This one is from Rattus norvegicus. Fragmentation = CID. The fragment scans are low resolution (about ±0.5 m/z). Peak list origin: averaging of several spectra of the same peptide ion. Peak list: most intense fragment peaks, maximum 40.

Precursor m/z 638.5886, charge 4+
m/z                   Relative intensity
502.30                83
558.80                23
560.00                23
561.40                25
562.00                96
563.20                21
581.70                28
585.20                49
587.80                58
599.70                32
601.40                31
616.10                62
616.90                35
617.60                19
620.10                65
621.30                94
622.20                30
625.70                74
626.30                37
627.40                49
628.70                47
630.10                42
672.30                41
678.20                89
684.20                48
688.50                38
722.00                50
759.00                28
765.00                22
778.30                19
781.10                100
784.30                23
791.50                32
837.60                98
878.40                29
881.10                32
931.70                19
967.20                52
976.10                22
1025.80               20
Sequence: IKEVTTPYVRDEELSCSVLELK
Estimated probability: 0.90
Alternative assignments: none
Chemical formula: C112H187N27O38S
Theoretical neutral mass: 2550.3251 Da
Cleavages seen: 8 of 21
Identified fragments:
| m/z | ion |
|---|---|
| 502.30 | y4 |
| 558.80 | b14^3+ |
| 587.80 | b15^3+ |
| 601.40 | y5 |
| 625.70 | y11^2+ |
| 672.30 | b6 |
| 684.20 | b18^3+ |
| 688.50 | y6 |
| 765.00 | b20^3+ or y20-H2O^3+ |
| 781.10 | b13^2+ |
| 791.50 | y7 |
| 837.60 | b14^2+ |
| 878.40 | y8 |
| 881.10 | b15^2+ |
| 976.10 | b17^2+ |
| 1025.80 | b18^2+ |